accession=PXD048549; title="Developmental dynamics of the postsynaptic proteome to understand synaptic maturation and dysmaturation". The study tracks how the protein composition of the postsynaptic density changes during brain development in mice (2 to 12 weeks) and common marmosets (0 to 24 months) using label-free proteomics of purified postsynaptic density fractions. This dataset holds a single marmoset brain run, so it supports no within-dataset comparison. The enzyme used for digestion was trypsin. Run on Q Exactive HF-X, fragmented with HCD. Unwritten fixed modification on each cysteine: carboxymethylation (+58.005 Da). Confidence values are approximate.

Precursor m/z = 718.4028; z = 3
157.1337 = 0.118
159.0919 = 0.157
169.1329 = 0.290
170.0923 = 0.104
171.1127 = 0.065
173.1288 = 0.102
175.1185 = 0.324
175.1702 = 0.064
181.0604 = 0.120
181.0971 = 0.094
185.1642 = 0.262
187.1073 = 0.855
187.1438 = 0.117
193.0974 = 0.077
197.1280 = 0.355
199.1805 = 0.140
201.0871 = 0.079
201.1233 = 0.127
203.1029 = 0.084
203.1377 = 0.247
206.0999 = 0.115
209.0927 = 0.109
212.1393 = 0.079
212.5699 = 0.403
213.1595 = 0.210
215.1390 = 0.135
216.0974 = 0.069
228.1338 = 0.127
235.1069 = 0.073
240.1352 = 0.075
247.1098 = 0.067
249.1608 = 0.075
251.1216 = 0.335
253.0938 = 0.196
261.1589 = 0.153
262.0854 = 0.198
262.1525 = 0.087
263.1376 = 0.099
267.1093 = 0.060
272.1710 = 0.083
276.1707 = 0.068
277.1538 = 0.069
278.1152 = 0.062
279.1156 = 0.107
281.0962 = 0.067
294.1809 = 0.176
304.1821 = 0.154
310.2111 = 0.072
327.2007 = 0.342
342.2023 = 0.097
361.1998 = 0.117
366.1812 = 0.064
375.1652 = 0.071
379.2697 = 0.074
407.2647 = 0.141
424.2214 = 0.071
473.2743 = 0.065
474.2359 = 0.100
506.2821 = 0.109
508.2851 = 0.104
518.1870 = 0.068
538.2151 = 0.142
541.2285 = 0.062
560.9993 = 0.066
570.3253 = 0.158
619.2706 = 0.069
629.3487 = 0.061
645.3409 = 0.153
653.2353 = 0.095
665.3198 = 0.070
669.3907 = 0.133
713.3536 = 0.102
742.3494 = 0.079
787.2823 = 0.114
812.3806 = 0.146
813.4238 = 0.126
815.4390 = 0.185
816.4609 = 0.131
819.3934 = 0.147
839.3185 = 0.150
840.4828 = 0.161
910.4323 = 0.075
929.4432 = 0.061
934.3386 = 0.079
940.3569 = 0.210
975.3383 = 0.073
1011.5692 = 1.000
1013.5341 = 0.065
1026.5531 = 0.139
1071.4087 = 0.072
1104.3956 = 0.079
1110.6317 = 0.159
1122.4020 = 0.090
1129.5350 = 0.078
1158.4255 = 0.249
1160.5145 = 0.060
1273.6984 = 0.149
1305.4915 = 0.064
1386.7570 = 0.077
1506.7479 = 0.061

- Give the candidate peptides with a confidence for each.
  VLNM(ox)PPVIYVPVGIHGYIR
How sure: 99%

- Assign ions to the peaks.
  1011.5692 (y_9); 327.2007 (b_3); 175.1185 (y_1); 185.1642 (a_2); 213.1595 (b_2); 815.4390 (y_7); 294.1809 (internal PPV); 840.4828 (y_15^2); 1110.6317 (y_10); 570.3253 (internal PPVIY); 645.3409 (y_5); 1273.6984 (y_11); 407.2647 (internal PPVI); 669.3907 (internal PPVIYV); 506.2821 (y_9^2); 508.2851 (y_4); 474.2359 (b_4); 310.2111 (internal PVI); 375.1652 (internal LNM(ox)); 473.2743 (internal PVIY)

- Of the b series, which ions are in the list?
  b2, b3 and b4.

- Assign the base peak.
  m/z 1011.5692 is due to y_9, that is, the last 9 residues (PVGIHGYIR), charge 1+.